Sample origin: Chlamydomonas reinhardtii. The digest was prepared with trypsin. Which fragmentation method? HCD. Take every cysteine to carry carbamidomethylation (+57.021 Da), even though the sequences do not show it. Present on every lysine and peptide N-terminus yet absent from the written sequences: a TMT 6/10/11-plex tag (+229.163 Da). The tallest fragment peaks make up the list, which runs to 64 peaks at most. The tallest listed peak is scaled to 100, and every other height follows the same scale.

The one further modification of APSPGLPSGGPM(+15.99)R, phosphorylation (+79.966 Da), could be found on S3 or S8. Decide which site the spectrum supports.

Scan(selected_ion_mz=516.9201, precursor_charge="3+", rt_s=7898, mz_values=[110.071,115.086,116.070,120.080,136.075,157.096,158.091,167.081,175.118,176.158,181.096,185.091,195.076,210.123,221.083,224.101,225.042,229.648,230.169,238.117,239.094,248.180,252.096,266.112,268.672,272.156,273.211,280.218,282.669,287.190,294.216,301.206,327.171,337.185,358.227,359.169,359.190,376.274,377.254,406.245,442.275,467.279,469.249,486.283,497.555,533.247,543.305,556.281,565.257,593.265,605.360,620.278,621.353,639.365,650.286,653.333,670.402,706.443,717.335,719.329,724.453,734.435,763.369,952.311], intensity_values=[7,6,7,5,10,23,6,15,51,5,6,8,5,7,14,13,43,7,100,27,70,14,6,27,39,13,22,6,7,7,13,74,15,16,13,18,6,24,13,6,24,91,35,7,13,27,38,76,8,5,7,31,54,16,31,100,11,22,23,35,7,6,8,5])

S3 is the modified position, so the peptide reads APS(+79.97)PGLPSGGPM(+15.99)R. S3 fits y6 at 620.278, y7 at 717.335 and b5 at 719.329; the alternative, S8, fails to.

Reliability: confident, 99%
Assigned peaks: y1 at 175.118, y5 at 533.247, y6 at 620.278, y7 at 717.335, y7(2+) at 359.169, b1 at 301.206, b3 at 565.257, b5 at 719.329, y1-NH3 at 158.091, y5-CH4SO at 469.249, y6-CH4SO at 556.281, y7-CH4SO at 653.333, y7-CH4SO(2+) at 327.171, b3-H3PO4 at 467.279, b5-H3PO4 at 621.353, b6-H3PO4 at 734.435, a1 at 273.211, cleaved tag at 230.169